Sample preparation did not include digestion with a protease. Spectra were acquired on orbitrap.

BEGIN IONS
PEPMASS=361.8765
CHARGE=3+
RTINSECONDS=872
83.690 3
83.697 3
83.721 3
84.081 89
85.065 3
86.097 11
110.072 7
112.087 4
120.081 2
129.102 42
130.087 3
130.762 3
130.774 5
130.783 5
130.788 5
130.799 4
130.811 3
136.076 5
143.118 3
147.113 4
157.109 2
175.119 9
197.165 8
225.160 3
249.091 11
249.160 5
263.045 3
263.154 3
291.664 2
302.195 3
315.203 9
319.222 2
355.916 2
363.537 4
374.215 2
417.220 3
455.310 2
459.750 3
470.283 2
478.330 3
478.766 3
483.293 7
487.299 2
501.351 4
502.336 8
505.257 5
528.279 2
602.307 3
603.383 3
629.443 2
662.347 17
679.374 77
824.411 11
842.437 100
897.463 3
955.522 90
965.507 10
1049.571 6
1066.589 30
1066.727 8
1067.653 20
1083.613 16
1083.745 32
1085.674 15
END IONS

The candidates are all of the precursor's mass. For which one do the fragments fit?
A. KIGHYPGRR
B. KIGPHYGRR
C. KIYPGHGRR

Candidate C, KIYPGHGRR. Matched b and y ions: 3 for A, 3 for B and 6 for C.

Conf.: 99%
Peak labels:
- 842.44: y7
- 955.52: y8
- 84.08: immonium K-17
- 679.37: y6
- 662.35: y6-17
- 1083.61: precursor
- 86.10: immonium L/I
- 175.12: y1
- 110.07: immonium H
- 136.08: immonium Y
- 112.09: immonium R-17
- 263.15: y4^2+
- 225.16: b2-17
- 291.66: y5^2+
- 157.11: y1-18